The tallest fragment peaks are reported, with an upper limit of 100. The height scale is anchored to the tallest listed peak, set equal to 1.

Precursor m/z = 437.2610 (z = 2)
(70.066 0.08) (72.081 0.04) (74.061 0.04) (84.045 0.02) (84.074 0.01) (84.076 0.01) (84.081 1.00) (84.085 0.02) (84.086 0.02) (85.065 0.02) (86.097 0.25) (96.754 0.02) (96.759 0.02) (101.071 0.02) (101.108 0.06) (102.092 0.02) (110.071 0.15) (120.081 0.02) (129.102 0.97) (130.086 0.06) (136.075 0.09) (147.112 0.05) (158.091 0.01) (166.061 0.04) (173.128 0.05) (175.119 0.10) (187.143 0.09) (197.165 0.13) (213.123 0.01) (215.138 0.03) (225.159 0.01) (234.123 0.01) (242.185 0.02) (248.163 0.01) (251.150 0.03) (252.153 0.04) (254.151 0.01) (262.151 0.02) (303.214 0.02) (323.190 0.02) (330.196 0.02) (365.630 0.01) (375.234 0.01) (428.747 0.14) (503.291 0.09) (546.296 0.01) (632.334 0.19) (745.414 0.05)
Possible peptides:
* KIEQLSR (95%)
PTMs: none; Calculated mass: 872.5080 Da; Mass error: -0.6 ppm; Explained intensity: 49%; Cleavages seen: 6 of 6; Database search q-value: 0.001; Observed mass: 872.507 Da
Fragment annotation: imm. E-H2O 84.05 | imm. K-NH3 84.08 | imm. L/I 86.10 | imm. Q 101.07 | a1 101.11 | y1-NH3 158.09 | y1 175.12 | b2-NH3 225.16 | b2 242.19 | y4 2+ 252.15 | y2 262.15 | y3 375.23 | precursor-NH3 2+ 428.75 | y4 503.29 | y5 632.33 | y6 745.41

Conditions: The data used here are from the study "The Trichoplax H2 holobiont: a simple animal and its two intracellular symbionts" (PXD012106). Species: Trichoplax sp. H2. Recorded for this sample: material: whole animals. Proteins were subjected to digestion with trypsin. Acquisition: HCD on Q Exactive.